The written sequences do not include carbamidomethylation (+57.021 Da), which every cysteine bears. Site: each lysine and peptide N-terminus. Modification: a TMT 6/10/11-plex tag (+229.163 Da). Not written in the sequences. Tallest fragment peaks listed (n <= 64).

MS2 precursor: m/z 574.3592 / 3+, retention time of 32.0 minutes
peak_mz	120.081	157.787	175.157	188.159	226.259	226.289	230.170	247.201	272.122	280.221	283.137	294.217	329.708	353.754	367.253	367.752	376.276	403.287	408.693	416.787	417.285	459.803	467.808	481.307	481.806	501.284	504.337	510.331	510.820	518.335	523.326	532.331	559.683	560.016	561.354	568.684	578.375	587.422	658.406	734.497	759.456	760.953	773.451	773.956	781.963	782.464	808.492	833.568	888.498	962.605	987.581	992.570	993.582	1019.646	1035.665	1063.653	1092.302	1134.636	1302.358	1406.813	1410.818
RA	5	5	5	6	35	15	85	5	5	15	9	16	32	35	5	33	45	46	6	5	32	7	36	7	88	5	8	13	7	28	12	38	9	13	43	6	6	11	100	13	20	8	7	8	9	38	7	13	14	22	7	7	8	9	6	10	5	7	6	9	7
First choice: KFVETPGQK (0.99)
Elemental formula: C71[13C]12H136N15[15N]3O20; Monoisotopic mass: 1720.0492 Da; Mass error: +3.8 ppm; Matched intensity: 59%; Protein: Lupus La protein (SSB, P05455); Neutral mass: 1720.056 Da
Identified fragments: 376.276 y1; 504.337 y2; 561.354 y3; 658.406 y4; 329.708 y4^2; 759.456 y5; 888.498 y6; 1134.636 y8; 587.422 b1; 294.217 b1^2; 734.497 b2; 367.752 b2^2; 833.568 b3; 417.285 b3^2; 962.605 b4; 481.806 b4^2; 1063.653 b5; 532.331 b5^2; 523.326 b5-H2O^2; 1035.665 a5; 568.684 parent-NH3^3; 120.081 imm(F); 230.170 cleaved tag

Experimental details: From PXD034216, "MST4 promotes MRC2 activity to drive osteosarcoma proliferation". Sample organism: Homo sapiens. Recorded for this sample: strain: SaOS-2; material: osteosarcoma cells; tmt mix: MST4 overexpression and empty vector control, three replicates each. The digestion used trypsin. The mass spectrometer used was Orbitrap Fusion, with HCD as the fragmentation method.